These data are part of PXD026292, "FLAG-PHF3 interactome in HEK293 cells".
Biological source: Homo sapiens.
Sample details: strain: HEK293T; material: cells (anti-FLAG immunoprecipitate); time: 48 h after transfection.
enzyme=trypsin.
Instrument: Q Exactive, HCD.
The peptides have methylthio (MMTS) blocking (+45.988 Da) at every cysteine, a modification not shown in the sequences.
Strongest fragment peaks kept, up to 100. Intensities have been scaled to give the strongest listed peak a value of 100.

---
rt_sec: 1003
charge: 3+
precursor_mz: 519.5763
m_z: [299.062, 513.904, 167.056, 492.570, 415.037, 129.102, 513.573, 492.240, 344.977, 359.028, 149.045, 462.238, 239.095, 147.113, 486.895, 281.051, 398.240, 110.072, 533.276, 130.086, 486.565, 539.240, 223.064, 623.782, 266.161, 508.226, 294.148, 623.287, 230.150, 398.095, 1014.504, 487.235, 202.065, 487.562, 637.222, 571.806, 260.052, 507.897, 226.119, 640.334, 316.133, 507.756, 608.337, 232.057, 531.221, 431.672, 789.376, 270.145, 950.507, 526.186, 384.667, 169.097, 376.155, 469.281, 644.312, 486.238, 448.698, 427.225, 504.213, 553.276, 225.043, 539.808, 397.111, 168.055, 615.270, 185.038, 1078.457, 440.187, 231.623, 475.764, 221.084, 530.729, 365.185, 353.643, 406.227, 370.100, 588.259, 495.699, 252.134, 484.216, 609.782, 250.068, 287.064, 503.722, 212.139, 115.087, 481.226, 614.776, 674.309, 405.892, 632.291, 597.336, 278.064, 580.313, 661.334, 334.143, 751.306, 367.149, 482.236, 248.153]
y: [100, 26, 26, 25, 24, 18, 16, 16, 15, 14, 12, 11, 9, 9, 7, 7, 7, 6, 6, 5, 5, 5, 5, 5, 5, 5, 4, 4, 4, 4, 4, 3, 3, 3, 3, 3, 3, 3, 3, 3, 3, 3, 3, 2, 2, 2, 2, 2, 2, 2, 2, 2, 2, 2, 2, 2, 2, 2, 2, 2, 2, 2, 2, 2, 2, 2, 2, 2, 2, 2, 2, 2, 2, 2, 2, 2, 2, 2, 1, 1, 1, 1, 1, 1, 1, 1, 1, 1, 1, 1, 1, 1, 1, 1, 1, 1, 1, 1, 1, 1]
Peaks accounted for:
* 147.113 = y1
* 294.148 = y2
* 365.185 = y3
* 462.238 = y4
* 231.623 = y4 2+
* 533.276 = y5
* 661.334 = y6
* 1014.504 = y9
* 507.756 = y9 2+
* 571.806 = y10 2+
* 640.334 = y11 2+
* 427.225 = y11 3+
* 278.064 = b2
* 384.667 = b6 2+
* 448.698 = b7 2+
* 632.291 = b11 2+
* 129.102 = y1-H2O
* 130.086 = y1-NH3
* 230.150 = y2-CH4SO
* 398.240 = y4-CH4SO
* 469.281 = y5-CH4SO
* 597.336 = y6-CH4SO
* 644.312 = y6-NH3
* 950.507 = y9-CH4SO
* 539.808 = y10-CH4SO 2+
* 608.337 = y11-CH4SO 2+
* 260.052 = b2-H2O
* 397.111 = b3-H2O
* 398.095 = b3-NH3
* 526.186 = b4-NH3
* 751.306 = b6-NH3
* 376.155 = b6-NH3 2+
* 440.187 = b7-NH3 2+
* 503.722 = b8-H2O 2+
* 504.213 = b8-NH3 2+
* 1078.457 = b9-NH3
* 539.240 = b9-H2O 2+
* 588.259 = b10-NH3 2+
* 623.287 = b11-H2O 2+
* 623.782 = b11-NH3 2+
* 250.068 = a2
* 513.573 = precursor-H2O 3+
* 513.904 = precursor-NH3 3+
* 316.133 = internal PAM[Oxidation]
* 482.236 = internal PQQQ
* 553.276 = internal PQQQA
* 110.072 = imm. H
ID: QCHKPQQQAPAM[Oxidation]K, probability 0.99
Calculated mass: 1555.7058 Da | Precursor error: +0.8 ppm | From protein: PHD finger protein 3 (PHF3, Q92576) | Organism: Homo sapiens | Precursor neutral mass: 1555.707 Da | Residues the ladder does not order: Q1-C2, P5-Q6